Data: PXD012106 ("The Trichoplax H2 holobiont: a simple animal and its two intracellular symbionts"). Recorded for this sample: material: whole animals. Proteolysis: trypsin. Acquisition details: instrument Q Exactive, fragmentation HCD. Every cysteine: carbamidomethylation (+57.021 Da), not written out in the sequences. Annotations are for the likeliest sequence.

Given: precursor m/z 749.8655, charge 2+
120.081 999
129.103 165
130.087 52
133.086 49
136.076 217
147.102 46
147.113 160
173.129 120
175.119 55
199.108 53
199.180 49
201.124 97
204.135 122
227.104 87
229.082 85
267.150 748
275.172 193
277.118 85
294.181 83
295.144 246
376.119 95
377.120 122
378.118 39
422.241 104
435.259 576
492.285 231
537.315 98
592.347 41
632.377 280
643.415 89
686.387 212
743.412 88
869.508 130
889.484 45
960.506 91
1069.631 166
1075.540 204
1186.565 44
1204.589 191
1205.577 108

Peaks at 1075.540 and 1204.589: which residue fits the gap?
The gap amounts to 129.049; the matching residue is glutamate (E) at residue mass 129.043.

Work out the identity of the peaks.
* 147.113 = y1
* 204.135 = y2
* 275.172 = y3
* 422.241 = y4
* 632.377 = y6
* 889.484 = y8
* 960.506 = y9
* 1075.540 = y10
* 1204.589 = y11
* 295.144 = b2
* 129.103 = y1-H2O
* 130.087 = y1-NH3
* 743.412 = y7-NH3
* 1186.565 = y11-H2O
* 267.150 = a2
* 277.118 = internal-FE
* 120.081 = F immonium

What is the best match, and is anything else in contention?
FFEDAEQPLFAGK (very high)